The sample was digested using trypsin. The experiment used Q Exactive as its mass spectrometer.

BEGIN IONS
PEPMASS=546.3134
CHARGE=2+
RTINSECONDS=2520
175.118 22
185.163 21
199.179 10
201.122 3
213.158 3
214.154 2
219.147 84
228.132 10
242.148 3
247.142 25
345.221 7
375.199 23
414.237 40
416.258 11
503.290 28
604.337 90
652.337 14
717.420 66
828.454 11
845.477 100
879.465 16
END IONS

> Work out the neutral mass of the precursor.
Multiplying (m/z − 1.00728) by 2 gives a neutral mass of 1090.612 Da.

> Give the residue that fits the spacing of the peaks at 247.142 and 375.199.
For a gap of 128.057, the match is glutamine (Q), with residue mass 128.059.

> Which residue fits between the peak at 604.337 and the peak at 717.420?
Observed 113.083, residue mass 113.084, matched to leucine or isoleucine (L/I).

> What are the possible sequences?
FVQITSAGLR [0.99]

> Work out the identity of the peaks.
175.12 -> y1, 345.22 -> y3, 416.26 -> y4, 503.29 -> y5, 604.34 -> y6, 717.42 -> y7, 845.48 -> y8, 247.14 -> b2, 375.20 -> b3, 828.45 -> y8-NH3, 414.24 -> y8-H2O++, 219.15 -> a2, 214.15 -> internal-QI-CO, 228.13 -> internal-VQ, 242.15 -> internal-QI

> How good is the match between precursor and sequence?
The deviation from the calculated m/z of 546.3140 is -1.1 ppm.